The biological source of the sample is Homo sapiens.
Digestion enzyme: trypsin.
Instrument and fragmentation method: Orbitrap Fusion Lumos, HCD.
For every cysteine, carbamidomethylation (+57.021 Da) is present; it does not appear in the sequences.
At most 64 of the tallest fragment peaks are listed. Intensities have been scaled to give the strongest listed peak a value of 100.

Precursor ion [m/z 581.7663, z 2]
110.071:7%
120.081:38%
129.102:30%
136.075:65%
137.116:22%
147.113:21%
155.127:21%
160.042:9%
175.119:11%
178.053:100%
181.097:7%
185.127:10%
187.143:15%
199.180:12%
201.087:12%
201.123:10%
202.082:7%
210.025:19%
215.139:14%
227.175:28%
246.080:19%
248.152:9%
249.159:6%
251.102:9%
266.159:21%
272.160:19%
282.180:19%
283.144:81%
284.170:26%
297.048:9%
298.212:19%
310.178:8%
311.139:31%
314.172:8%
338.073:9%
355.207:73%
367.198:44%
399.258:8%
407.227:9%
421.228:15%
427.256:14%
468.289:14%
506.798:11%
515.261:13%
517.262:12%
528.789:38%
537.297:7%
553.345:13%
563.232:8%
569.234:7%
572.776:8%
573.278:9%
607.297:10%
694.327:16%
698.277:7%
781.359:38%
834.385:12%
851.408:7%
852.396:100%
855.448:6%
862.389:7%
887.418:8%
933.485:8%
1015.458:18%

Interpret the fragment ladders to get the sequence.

A neutral mass of 1161.518 Da follows from the precursor at m/z 581.7663 with charge 2+.

From the C-terminus, the y series, with water plus one proton (19.018) as its origin:
y1 155.127: +136.109 = K(+8.01)
y2 284.170: +129.043 = E
y3 421.228: +137.058 = H
y(n) 607.297: +186.069 = a gap (could be W, or A + D, or E + G, in either order)
y(n) 694.327: +87.030 = S
y(n) 781.359: +87.032 = S
y(n) 852.396: +71.037 = A
y(n) 1015.458: +163.062 = Y
From the last y ion up to MH+: 147.07 = F

That gives FYASS(186.069 Da)HEK[+8.0142]; these steps do not settle the rest.

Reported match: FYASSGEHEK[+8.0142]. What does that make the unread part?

The gap of 186.069 is GE, calculated 186.064.
The whole peptide comes to 1161.518 Da, against 1161.518 measured.

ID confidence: 99%
Peak annotations:
mz,ion
155.127,y1
284.170,y2
421.228,y3
607.297,y5
694.327,y6
781.359,y7
852.396,y8
1015.458,y9
311.139,b2
137.116,y1-H2O
266.159,y2-H2O
834.385,y8-H2O
283.144,a2
110.071,H immonium
120.081,F immonium
136.075,Y immonium